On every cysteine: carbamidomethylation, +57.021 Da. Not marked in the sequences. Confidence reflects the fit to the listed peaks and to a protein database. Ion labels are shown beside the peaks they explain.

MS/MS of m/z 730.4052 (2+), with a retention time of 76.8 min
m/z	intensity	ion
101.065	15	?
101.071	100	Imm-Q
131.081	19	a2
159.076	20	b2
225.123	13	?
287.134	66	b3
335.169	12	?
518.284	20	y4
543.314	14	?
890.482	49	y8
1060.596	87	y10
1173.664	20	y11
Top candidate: SAQLGLSTAIIEEK
Estimated probability: 90%
Elemental formula: C63H110N16O23
Mass error: +2.0 ppm
Intensity explained: 88%
Cleavages seen: 5 of 13
From protein: Dihydrolipoyl dehydrogenase (lpdA, A0ACD4B9U1)
Residues: 22-35
Observed mass: 1458.796 Da
Residues whose order the peaks leave open: S1-A2, G5-L6, S7-I10, I11-K14

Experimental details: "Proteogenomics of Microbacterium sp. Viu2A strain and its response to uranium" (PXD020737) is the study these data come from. The sample originates from Microbacterium sp. Recorded for this sample: strain: Viu2A. Proteins were proteolysed with trypsin. Acquired on Q Exactive HF.